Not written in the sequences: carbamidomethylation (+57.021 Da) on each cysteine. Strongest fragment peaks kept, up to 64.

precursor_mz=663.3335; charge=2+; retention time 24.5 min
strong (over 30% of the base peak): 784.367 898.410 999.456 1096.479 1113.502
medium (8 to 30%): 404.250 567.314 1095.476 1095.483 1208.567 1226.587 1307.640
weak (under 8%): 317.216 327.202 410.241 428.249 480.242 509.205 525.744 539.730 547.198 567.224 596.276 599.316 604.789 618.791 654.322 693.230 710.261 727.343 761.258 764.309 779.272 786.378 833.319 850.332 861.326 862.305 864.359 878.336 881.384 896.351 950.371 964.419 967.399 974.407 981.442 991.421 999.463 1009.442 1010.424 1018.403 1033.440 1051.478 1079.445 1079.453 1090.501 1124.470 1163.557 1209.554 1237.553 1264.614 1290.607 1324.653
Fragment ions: y3 (317.216), y4 (404.250), y5 (567.314), y6 (727.343), y7 (784.367), y8 (898.410), y9 (999.456), y10 (1113.502), y11 (1226.587), b3 (327.202), b4 (428.249), b6 (599.316), b9 (1009.442), y8-NH3 (881.384), y9-H2O (981.442), y10-H2O (1095.483), y10-NH3 (1096.479), y11-H2O (1208.567), y11-NH3 (1209.554), y11-H2O++ (604.789), b4-H2O (410.241), b9-H2O (991.421), b10-H2O (1090.501), precursor-H2O++ (654.322)
Peptide: VINTNGCYSVAK, 0.99
Molecular formula: C56H92N16O19S | Precursor error: +6.0 ppm | Cleavages seen: 9 of 11 | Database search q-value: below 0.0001 | Precursor neutral mass: 1324.652 Da | Order not fixed by the main ion series: V10-K12

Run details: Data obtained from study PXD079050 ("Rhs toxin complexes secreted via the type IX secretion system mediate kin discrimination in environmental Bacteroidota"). The sample was prepared from Chryseobacterium nematophagum. The study asks how Rhs toxin complexes (RtnA, RtnB, RtnC) of Chryseobacterium nematophagum are secreted and whether secretion depends on the type IX secretion system. Culture supernatant proteins (secretomes) from wild type and a T9SS mutant were compared by label-free proteomics, three replicates each. Sample conditions: material: culture supernatant (secreted proteins); genotype: wild type; time: overnight culture; extract: TCA precipitation. Proteins were cut into peptides with trypsin. The instrument was timsTOF HT.